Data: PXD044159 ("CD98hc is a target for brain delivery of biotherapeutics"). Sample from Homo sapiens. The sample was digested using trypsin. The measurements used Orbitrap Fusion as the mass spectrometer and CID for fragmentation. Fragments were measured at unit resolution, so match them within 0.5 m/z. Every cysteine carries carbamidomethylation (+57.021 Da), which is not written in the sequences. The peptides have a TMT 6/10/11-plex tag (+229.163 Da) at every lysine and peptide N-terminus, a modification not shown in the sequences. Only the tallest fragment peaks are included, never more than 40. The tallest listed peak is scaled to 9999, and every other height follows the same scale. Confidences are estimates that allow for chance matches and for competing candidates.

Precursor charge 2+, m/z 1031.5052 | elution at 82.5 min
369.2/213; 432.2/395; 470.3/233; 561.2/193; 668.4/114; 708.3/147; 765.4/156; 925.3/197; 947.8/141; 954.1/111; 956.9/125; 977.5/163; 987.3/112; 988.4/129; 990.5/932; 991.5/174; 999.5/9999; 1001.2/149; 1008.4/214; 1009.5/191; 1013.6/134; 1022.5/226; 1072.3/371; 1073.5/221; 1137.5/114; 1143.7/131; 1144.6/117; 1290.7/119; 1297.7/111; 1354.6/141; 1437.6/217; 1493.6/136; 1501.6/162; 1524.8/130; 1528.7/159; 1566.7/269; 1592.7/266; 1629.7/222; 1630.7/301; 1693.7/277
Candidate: SDEFGCM(+15.99)PPQVVTPPR
Confidence: 90%
Runners-up: none
Share of listed intensity explained: 24%; Bond coverage: 8 of 15; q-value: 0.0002; Protein match: Basement membrane-specific heparan sulfate proteoglycan core protein (HSPG2, P98160); Protein positions: 398-413; Species: Homo sapiens; Measured neutral mass: 2060.996 Da
Explained peaks:
369.2/213 <y3>; 432.2/395 <b2>; 470.3/233 <y4>; 561.2/193 <b3>; 668.4/114 <y6>; 708.3/147 <b4>; 765.4/156 <n/a>; 925.3/197 <b6>; 947.8/141 <n/a>; 954.1/111 <n/a>; 956.9/125 <n/a>; 977.5/163 <n/a>; 987.3/112 <n/a>; 988.4/129 <n/a>; 990.5/932 <y9>; 991.5/174 <y9 13C>; 999.5/9999 <n/a>; 1001.2/149 <n/a>; 1008.4/214 <n/a>; 1009.5/191 <n/a>; 1013.6/134 <n/a>; 1022.5/226 <p-18^2>; 1072.3/371 <b7>; 1073.5/221 <b7 13C>; 1137.5/114 <n/a>; 1143.7/131 <n/a>; 1144.6/117 <n/a>; 1290.7/119 <n/a>; 1297.7/111 <n/a>; 1354.6/141 <n/a>; 1437.6/217 <n/a>; 1493.6/136 <n/a>; 1501.6/162 <n/a>; 1524.8/130 <n/a>; 1528.7/159 <n/a>; 1566.7/269 <n/a>; 1592.7/266 <b12>; 1629.7/222 <n/a>; 1630.7/301 <y14>; 1693.7/277 <b13>